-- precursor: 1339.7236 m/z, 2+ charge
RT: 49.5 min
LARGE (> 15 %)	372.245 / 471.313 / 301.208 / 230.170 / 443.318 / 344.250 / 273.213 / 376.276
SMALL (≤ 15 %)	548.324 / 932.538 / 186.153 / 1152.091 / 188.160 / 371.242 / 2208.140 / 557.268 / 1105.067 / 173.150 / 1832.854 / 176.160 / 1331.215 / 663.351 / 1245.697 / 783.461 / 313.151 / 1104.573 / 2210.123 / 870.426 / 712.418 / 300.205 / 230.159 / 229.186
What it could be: {"[+229.1629]-AAVPSGASTGIYEALELRDGDK[+229.1629]": 0.90}
Mods: a TMT 6/10/11-plex tag on the N-terminus and a TMT 6/10/11-plex tag on K22; Molecular formula: C111[13C]8H194N28[15N]2O39; Precursor error: -0.1 ppm; Share of listed intensity explained: 93%; Bonds covered: 10 of 21; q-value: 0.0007; Precursor neutral mass: 2677.433 Da; Order not shown by the fragments: P4-G6, S8-E13, A14-E16, L17-R18, G20-D21
Peak annotations: 376.276: y(1) | 548.324: y(3) | 663.351: y(4) | 932.538: y(6) | 1245.697: y(9) | 2208.140: y(19) | 1104.573: y(19)++ | 301.208: b(1) | 372.245: b(2) | 471.313: b(3) | 712.418: b(6) | 783.461: b(7) | 1152.091: b(21)++ | 273.213: a(1) | 344.250: a(2) | 443.318: a(3) | 1331.215: precursor-NH3++ | 313.151: internal PSGA | 230.170: whole tag | 1105.067: y(19)++ isotope

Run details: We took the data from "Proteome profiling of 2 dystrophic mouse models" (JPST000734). Species of origin: Mus musculus. Conditions of this sample: strain: C57BL/6 background; material: tibialis anterior muscle; health: mixed: healthy and Duchenne muscular dystrophy models; multiplexed genotypes: wild type, mdx, mdx52 (3 mice each); fraction: IEF fraction 39. The peptides result from digestion with trypsin. MS/MS on Q Exactive, fragmentation by HCD.